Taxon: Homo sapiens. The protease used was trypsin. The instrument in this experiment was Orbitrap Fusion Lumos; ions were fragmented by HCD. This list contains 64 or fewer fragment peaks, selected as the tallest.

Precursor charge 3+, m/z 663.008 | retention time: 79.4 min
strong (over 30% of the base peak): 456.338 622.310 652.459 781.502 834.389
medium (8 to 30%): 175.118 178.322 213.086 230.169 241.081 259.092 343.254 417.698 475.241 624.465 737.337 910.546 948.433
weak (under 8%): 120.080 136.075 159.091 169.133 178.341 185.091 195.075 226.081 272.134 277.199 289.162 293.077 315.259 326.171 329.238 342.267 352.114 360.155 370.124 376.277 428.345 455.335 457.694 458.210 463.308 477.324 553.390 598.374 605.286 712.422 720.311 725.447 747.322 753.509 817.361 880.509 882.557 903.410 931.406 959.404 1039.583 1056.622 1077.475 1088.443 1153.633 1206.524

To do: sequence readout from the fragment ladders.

Neutral mass 1986.002 Da (precursor m/z 663.008, 3+).

y fragments, read from the C-terminus, starting with one water and one proton (19.018):
y1 175.118: +156.100 = R
y2 289.162: +114.044 = N
y3 475.241: +186.079 = W
y4 622.310: +147.069 = F
y5 737.337: +115.027 = D
y6 834.389: +97.052 = P
y7 948.433: +114.044 = N
y8 1077.475: +129.042 = E
y9 1206.524: +129.049 = E
MH+ - last y ion: 780.49 = a gap that this step does not resolve

We read the b series from the N-terminus, starting from a proton (1.007):
b1 343.254: +342.247 = L/I with the terminal +229.16
b2 456.338: +113.084 = L/I
b3 553.390: +97.052 = P
b4 652.459: +99.069 = V
b5 781.502: +129.043 = E
b6 910.546: +129.044 = E
b7 1039.583: +129.037 = E
b8 1153.633: +114.050 = N

Record: peptide (+229.16)-IIPVEEENPDFWNR, matched; mass 1986.005 Da, calculated. Caveat: nothing in these steps tells L from I.

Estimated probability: 99%
What each peak is: 456.338 (b2), 834.389 (y6), 652.459 (b4), 622.310 (y4), 781.502 (b5), 343.254 (b1), 737.337 (y5), 910.546 (b6), 948.433 (y7), 230.169 (whole tag), 241.081 (internal EE-H2O), 417.698 (y6++), 475.241 (y3), 213.086 (internal PD), 175.118 (y1), 259.092 (internal EE), 624.465 (a4), 1039.583 (b7), 1077.475 (y8), 315.259 (a1), 289.162 (y2), 120.080 (immonium F), 326.171 (internal PVE), 553.390 (b3), 817.361 (y6-NH3), 428.345 (a2), 931.406 (y7-NH3), 159.091 (immonium W), 185.091 (internal PD-CO), 360.155 (internal PDF), 753.509 (a5), 272.134 (y2-NH3), 458.210 (y3-NH3), 1153.633 (b8), 720.311 (y5-NH3), 1206.524 (y9), 605.286 (y4-NH3)